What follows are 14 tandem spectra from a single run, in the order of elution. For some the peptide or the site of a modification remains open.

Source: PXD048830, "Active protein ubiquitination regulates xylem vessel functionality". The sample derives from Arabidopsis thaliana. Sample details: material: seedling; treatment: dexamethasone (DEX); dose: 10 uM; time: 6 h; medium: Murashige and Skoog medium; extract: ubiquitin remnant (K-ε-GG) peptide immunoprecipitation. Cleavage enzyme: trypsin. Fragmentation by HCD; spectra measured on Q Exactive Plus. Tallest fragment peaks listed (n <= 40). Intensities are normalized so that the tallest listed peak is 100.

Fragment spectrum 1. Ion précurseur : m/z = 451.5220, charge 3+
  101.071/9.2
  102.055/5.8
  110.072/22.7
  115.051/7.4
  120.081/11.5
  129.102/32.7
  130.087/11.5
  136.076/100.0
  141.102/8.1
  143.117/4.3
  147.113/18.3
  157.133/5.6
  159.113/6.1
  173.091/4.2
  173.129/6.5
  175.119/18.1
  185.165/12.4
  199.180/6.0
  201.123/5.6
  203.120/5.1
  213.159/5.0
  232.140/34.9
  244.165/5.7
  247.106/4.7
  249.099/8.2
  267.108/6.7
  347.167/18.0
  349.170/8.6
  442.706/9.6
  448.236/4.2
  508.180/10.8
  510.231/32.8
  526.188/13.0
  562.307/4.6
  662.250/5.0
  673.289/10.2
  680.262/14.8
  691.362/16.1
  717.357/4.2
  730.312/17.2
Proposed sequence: EHGN(deam)SPGYYDGR (very likely)
Elemental formula: C57H77N17O22
Calculated monoisotopic mass: 1351.5429 Da
Protein's organism: Arabidopsis thaliana
Precursor neutral mass: 1351.544 Da
Identified fragments: a1 (102.055), immonium H (110.072), immonium Y (136.076), y1 (175.119), y2 (232.140), y4-NH3^2 (247.106), b2-H2O (249.099), b2 (267.108), y3 (347.167), b5-H2O (508.180), y4 (510.231), b5 (526.188), b7-H2O (662.250), y5 (673.289), b7 (680.262), y6 (730.312)

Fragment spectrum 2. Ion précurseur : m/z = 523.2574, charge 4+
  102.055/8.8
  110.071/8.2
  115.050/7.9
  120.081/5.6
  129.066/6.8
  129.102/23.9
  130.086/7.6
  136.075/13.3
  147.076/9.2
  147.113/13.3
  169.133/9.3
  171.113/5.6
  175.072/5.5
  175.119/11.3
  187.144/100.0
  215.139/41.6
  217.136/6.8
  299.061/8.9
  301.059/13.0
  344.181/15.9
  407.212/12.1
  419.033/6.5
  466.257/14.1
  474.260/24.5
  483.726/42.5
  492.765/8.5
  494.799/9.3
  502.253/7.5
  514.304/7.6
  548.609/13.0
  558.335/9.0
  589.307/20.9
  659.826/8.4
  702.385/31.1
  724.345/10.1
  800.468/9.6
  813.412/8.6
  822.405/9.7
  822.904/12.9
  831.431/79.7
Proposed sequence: SSEAAPVETKSEEK(gg)PEEK selected as M+1 (toss-up) or SSEAAPVETK(gg)SEEKPEEK selected as M+1 (long shot)
Same sequence; the site is what is uncertain.
Precursor neutral mass: 2089.000 Da (M+1 peak)
Identified fragments (first sequence): immonium E (102.055), y1-H2O (129.102), y1-NH3 (130.086), a2 (147.076), y1 (147.113), b2 (175.072), y4 (502.253), y13^3 (548.609), y10^2 (659.826), y11^2 (724.345), y13-H2O^2 (813.412), y13^2 (822.405), y13^2 13C (822.904)

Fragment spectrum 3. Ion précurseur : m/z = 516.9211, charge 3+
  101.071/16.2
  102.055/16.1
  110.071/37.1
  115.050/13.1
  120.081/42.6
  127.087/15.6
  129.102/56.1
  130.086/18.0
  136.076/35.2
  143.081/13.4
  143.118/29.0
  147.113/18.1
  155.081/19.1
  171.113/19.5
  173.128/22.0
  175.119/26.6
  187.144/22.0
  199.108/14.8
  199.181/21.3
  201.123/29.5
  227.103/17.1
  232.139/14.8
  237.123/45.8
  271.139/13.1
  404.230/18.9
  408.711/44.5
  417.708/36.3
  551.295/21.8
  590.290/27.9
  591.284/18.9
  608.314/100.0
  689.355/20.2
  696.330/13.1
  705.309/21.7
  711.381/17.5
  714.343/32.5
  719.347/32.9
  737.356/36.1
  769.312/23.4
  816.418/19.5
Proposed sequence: AK(gg)DVEGPEGFQTR selected as M+1 (near certain)
Elemental formula: C65H102N20O24
Calculated monoisotopic mass: 1546.7376 Da
Precursor neutral mass: 1547.741 Da (M+1 peak)
Identified fragments: immonium Q (101.071), immonium E (102.055), immonium F (120.081), y1 (175.119), y3 (404.230), y7-H2O^2 (408.711), y7^2 (417.708), y4 (551.295), y5-NH3 (591.284), y5 (608.314), b6-H2O (696.330), b6 (714.343), y6-H2O (719.347), y6 (737.356)

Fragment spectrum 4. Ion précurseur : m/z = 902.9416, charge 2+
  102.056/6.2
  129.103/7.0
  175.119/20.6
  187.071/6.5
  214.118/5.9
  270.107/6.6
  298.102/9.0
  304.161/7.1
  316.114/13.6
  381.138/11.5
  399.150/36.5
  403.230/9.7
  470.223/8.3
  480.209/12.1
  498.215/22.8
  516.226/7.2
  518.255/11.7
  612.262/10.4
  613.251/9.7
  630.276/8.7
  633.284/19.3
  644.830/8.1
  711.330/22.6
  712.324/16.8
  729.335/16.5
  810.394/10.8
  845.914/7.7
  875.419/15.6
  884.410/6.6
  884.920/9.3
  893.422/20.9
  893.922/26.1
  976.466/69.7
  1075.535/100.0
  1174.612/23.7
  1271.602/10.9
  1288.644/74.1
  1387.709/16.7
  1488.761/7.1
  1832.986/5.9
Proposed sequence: EGETVNVVTK(gg)DDVER selected as M+1 (near certain)
Elemental formula: C73H122N22O31
Calculated monoisotopic mass: 1802.8646 Da
Precursor neutral mass: 1803.869 Da (M+1 peak)
Identified fragments: a1 (102.056), y1 (175.119), b2 (187.071), internal VN (214.118), b3-H2O (298.102), y2 (304.161), b3 (316.114), b4-H2O (399.150), y3 (403.230), b5-H2O (498.215), b5 (516.226), y4 (518.255), b6-H2O (612.262), b6-NH3 (613.251), b6 (630.276), y5 (633.284), y10^2 (644.830), b7-H2O (711.330), b7 (729.335), b8-H2O (810.394), y6 (875.419), precursor-H2O^2 (893.422), precursor-NH3^2 (893.922), y7 (976.466), y8 (1075.535), y9 (1174.612), y10-NH3 (1271.602), y10 (1288.644), y11 (1387.709), y12 (1488.761)

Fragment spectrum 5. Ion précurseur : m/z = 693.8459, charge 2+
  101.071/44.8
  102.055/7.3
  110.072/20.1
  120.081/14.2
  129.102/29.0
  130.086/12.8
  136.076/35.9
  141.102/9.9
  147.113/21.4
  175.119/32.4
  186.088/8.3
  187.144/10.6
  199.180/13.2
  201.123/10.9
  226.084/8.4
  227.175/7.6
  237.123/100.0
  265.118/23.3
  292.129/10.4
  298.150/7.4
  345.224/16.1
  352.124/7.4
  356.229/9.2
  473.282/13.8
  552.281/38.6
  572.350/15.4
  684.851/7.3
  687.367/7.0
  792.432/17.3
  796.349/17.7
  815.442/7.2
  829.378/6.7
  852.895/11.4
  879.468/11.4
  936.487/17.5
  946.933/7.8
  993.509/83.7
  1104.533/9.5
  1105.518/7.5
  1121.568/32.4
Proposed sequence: TYQGGSGYVQGIR selected as M+1 (near certain)
Elemental formula: C60H92N18O20
Calculated monoisotopic mass: 1384.6735 Da
Precursor neutral mass: 1385.677 Da (M+1 peak)
Identified fragments: immonium Q (101.071), immonium Y (136.076), y1 (175.119), internal QG (186.088), a2 (237.123), b2 (265.118), internal YQ (292.129), y3 (345.224), y4 (473.282), y11-H2O^2 (552.281), y5 (572.350), y7 (792.432), y8 (879.468), y9 (936.487), y10 (993.509), y11-NH3 (1104.533), y11 (1121.568)

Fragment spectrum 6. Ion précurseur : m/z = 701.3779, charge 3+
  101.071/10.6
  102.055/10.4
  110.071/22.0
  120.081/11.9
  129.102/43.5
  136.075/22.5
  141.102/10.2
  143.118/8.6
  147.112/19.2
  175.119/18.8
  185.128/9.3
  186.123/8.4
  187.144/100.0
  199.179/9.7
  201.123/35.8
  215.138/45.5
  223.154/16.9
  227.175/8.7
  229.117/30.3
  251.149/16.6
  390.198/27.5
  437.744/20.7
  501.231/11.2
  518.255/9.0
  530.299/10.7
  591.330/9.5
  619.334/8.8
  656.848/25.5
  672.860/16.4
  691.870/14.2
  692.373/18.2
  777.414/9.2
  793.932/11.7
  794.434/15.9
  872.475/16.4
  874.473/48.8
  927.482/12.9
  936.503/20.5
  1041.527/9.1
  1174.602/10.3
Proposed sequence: VEEGVK(gg)GIDGKPSVGPVYR selected as M+2 (very likely)
Elemental formula: C92H150N26O30
Calculated monoisotopic mass: 2099.1011 Da
Precursor neutral mass: 2101.112 Da (M+2 peak)
Identified fragments: immonium E (102.055), immonium Y (136.075), y1 (175.119), a2 (201.123), b2 (229.117), y8^2 (437.744), y10^2 (530.299), y5 (591.330), y13^2 (672.860), y7 (777.414), y14^2 (793.932), y14^2 13C (794.434), y8 (874.473), y17-H2O^2 (927.482), y17^2 (936.503), b9 (1041.527), y11 (1174.602)

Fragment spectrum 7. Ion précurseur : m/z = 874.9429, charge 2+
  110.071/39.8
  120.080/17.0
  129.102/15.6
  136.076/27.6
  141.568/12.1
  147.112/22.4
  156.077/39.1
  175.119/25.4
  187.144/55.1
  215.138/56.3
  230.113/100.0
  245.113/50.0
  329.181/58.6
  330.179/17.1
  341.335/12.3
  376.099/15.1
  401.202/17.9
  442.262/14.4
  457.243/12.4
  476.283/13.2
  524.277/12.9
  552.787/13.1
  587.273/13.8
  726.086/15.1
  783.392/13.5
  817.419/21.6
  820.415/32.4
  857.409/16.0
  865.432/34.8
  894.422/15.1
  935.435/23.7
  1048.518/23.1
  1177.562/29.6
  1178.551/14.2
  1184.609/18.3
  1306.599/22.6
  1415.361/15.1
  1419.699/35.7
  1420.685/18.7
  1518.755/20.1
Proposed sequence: TQVLEELDSAADSK(gg)K selected as M+1 (near certain)
Elemental formula: C72H122N20O30
Calculated monoisotopic mass: 1746.8636 Da
Precursor neutral mass: 1747.871 Da (M+1 peak)
Identified fragments: y1-H2O (129.102), y1 (147.112), b2 (230.113), b3 (329.181), b4 (442.262), y3 (476.283), y7 (820.415), precursor-H2O^2 (865.432), y8 (935.435), y9 (1048.518), y10 (1177.562), y11 (1306.599), y12 (1419.699), y13 (1518.755)

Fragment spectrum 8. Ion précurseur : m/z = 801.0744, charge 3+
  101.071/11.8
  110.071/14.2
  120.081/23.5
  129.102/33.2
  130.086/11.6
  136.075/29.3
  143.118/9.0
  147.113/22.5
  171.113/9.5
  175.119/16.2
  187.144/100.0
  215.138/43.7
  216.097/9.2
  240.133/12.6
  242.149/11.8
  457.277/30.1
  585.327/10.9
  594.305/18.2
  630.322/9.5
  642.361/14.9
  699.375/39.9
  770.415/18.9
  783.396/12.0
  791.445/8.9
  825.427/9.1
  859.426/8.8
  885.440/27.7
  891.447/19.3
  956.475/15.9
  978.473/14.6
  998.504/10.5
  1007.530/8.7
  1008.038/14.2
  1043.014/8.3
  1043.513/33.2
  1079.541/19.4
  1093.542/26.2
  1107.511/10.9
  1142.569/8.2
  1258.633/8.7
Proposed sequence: DPSK(gg)FAVASVAAVSADAGGGAPAAAK selected as M+1 (very likely)
Elemental formula: C103H166N30O36
Calculated monoisotopic mass: 2399.2081 Da
Precursor neutral mass: 2400.201 Da (M+1 peak)
Identified fragments: immonium F (120.081), y1-H2O (129.102), y1-NH3 (130.086), y1 (147.113), internal APA (240.133), internal AVA (242.149), y5 (457.277), y7 (585.327), b11^2 (594.305), y8 (642.361), y9 (699.375), y10 (770.415), b7 (859.426), y11 (885.440), y12 (956.475), y13 (1043.513), y14 (1142.569), b12 (1258.633)

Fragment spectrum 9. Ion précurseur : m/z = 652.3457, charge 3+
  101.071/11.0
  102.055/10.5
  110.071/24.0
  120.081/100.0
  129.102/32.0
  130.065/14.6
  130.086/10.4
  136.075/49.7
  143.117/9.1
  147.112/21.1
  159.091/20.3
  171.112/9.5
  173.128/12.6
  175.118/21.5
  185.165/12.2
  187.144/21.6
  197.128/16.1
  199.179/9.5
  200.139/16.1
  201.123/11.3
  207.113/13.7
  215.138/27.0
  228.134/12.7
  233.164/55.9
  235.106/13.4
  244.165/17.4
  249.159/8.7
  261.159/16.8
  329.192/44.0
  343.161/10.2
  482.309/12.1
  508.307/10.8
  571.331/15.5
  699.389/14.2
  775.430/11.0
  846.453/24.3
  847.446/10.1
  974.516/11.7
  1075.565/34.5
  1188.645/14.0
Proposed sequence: IFGDGLYITQFQK(gg)PGR selected as M+1 (near certain)
Elemental formula: C90H136N24O25
Calculated monoisotopic mass: 1953.0108 Da
Precursor neutral mass: 1954.015 Da (M+1 peak)
Identified fragments: immonium Q (101.071), immonium F (120.081), immonium Y (136.075), internal GL-CO (143.117), internal GL (171.112), y1 (175.118), internal IT-CO (187.144), internal IT-H2O (197.128), internal IT (215.138), a2 (233.164), b2 (261.159), y3 (329.192), internal GDGL (343.161), y4 (571.331), y5 (699.389), y6 (846.453), y14^2 (847.446), y7 (974.516), y8 (1075.565), y9 (1188.645)

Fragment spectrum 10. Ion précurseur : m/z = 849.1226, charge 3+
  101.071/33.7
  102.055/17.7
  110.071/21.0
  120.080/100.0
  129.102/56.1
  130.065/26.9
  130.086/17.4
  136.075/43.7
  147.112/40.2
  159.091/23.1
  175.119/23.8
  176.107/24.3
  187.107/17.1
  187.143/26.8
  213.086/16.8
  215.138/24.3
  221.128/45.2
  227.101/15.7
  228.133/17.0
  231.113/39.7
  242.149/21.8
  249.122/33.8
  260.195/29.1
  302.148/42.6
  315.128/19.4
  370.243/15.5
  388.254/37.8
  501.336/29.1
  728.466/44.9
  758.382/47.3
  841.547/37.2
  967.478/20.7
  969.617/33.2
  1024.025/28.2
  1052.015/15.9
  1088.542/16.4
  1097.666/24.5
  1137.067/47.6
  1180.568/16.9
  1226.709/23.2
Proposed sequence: FTAAEQK(gg)NAELEQQLNLLQLK selected as M+2 (very likely)
Elemental formula: C111H183N31O37
Calculated monoisotopic mass: 2542.3391 Da
Precursor neutral mass: 2544.346 Da (M+2 peak)
Identified fragments: immonium Q (101.071), immonium E (102.055), immonium F (120.080), y1-H2O (129.102), y1-NH3 (130.086), y1 (147.112), a2 (221.128), internal LN (228.133), b2-H2O (231.113), internal QL (242.149), b2 (249.122), y2 (260.195), b3-H2O (302.148), internal NAE (315.128), y3-H2O (370.243), y3 (388.254), y4 (501.336), y6 (728.466), y7 (841.547), y8 (969.617), y9 (1097.666), y10 (1226.709)

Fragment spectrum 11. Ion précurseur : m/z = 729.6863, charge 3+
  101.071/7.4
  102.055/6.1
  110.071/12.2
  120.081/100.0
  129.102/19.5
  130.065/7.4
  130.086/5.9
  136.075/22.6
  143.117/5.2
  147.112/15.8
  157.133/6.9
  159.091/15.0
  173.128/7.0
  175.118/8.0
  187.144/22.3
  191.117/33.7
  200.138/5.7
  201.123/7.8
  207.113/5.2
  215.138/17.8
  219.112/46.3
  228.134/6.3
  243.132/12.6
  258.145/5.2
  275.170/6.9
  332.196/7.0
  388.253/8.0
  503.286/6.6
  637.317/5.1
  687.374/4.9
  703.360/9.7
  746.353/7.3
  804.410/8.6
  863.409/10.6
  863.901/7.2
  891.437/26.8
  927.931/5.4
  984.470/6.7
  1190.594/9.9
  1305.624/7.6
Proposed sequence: FALESFWDGK(gg)STAEDLQK selected as M+1 (near certain)
Elemental formula: C98H144N24O33
Calculated monoisotopic mass: 2185.0328 Da
Precursor neutral mass: 2186.037 Da (M+1 peak)
Identified fragments: immonium Q (101.071), immonium E (102.055), immonium F (120.081), y1-H2O (129.102), y1-NH3 (130.086), y1 (147.112), immonium W (159.091), a2 (191.117), internal LE-CO (215.138), b2 (219.112), internal LE (243.132), y2-NH3 (258.145), y2 (275.170), b3 (332.196), y3 (388.253), y4 (503.286), y6 (703.360), y12^2 (746.353), y7 (804.410), y14^2 (863.409), y8 (891.437), y15^2 (927.931), y16^2 (984.470), y10 (1190.594), y11 (1305.624)

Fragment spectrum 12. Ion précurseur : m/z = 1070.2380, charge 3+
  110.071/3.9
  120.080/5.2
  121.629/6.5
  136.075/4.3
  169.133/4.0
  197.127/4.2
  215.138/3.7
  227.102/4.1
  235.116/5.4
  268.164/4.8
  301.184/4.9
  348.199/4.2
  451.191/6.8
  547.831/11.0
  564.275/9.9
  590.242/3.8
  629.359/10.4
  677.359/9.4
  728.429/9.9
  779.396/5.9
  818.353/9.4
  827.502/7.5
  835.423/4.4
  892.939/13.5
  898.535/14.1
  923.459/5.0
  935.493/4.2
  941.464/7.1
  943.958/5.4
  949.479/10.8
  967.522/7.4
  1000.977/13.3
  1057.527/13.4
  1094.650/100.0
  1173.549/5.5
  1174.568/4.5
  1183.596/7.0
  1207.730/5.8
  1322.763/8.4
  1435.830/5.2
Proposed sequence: TDPHILTYK(gg)PESFELDIPVAVVGTGLGPK selected as M+1 (near certain)
Elemental formula: C147H231N35O45
Calculated monoisotopic mass: 3206.6863 Da
Precursor neutral mass: 3207.692 Da (M+1 peak)
Identified fragments: immonium H (110.071), immonium F (120.080), immonium Y (136.075), internal PV-CO (169.133), internal PV (197.127), internal LT (215.138), internal PE (227.102), internal PH (235.116), internal PVA (268.164), y3 (301.184), internal PHI (348.199), b4 (451.191), y12^2 (547.831), b5 (564.275), internal PESFE (590.242), y7 (629.359), b6 (677.359), y8 (728.429), y9 (827.502), y10 (898.535), b8-H2O (923.459), b8 (941.464), b16^2 (1000.977), b17^2 (1057.527), y12 (1094.650), b9 (1183.596), y13 (1207.730), y14 (1322.763), y15 (1435.830)

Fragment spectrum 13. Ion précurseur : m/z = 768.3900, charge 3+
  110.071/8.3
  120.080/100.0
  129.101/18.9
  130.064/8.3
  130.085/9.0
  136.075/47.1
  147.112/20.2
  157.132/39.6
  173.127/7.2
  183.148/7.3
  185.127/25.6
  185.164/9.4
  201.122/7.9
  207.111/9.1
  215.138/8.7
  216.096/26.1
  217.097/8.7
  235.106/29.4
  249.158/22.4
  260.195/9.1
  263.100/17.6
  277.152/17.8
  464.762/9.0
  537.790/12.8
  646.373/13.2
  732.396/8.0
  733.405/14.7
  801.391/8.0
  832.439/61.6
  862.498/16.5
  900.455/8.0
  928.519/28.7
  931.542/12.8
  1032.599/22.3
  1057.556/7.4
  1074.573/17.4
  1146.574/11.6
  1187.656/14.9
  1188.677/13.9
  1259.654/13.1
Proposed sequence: FDNSYFVELLK(gg)GESEGLLK selected as M+1 (likely) or FDN(deam)SYFVELLK(gg)GESEGLLK (long shot)
Either deamidation, or the instrument picked a heavier isotope.
Precursor neutral mass: 2302.148 Da (M+1 peak)
Identified fragments (first sequence): immonium F (120.080), y1-H2O (129.101), y1-NH3 (130.085), immonium Y (136.075), y1 (147.112), a2 (235.106), y2 (260.195), b2 (263.100), y9^2 (537.790), y6 (646.373), y8 (832.439), y9-NH3 (1057.556), y9 (1074.573), y10 (1187.656)

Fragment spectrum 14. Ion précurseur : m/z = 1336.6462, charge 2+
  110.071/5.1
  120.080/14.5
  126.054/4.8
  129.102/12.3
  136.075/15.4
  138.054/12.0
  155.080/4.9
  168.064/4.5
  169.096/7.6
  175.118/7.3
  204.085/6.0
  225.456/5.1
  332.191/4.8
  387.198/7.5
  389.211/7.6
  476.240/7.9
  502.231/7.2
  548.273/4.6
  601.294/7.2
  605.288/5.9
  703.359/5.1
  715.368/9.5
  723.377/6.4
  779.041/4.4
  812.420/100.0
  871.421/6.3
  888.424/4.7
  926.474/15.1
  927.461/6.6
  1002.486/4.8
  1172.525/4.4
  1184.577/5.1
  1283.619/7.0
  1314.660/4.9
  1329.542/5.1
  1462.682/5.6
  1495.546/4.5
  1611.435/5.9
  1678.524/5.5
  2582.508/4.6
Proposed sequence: LADAMVTWIEAWDELNPPAASGK(gg)A selected as M+2 (very likely)
Elemental formula: C119H180N30O38S
Calculated monoisotopic mass: 2669.2796 Da
Protein's organism: Arabidopsis thaliana
Precursor neutral mass: 2671.278 Da (M+2 peak)
Identified fragments: internal PA (169.096), y2 (332.191), internal VTW (387.198), y3 (389.211), y4 (476.240), b5 (502.231), b6 (601.294), y7 (715.368), y8 (812.420), b8 (888.424), y9 (926.474), y12 (1283.619)